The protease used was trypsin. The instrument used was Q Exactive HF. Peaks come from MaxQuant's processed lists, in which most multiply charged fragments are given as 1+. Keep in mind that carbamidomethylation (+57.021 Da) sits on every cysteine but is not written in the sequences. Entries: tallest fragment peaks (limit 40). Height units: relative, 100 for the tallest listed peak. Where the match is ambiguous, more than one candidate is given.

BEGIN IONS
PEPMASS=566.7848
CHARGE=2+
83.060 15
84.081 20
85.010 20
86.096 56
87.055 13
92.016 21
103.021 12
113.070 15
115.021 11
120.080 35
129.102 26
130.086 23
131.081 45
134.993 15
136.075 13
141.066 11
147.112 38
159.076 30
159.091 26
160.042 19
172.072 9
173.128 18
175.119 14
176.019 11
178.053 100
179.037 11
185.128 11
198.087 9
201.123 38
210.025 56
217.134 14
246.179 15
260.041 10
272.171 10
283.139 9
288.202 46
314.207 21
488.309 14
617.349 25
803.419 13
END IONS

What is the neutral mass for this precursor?
1131.555 Da = 2 × (m/z − 1.00728).

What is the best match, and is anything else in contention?
ASGNWEELVK - 99%

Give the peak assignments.
84.081 (immonium K-NH3) | 86.096 (immonium L/I) | 87.055 (immonium N) | 129.102 (y1-H2O) | 130.086 (y1-NH3) | 131.081 (a2) | 141.066 (b2-H2O) | 147.112 (y1) | 159.076 (b2) | 159.091 (immonium W) | 198.087 (b3-H2O) | 246.179 (y2) | 488.309 (y4) | 617.349 (y5) | 803.419 (y6)

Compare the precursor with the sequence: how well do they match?
The calculated m/z equals 566.7853; accordingly, the error equals -0.9 ppm.

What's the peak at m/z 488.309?
The m/z 488.309 peak is y4, meaning the last 4 residues (ELVK), charge 1+.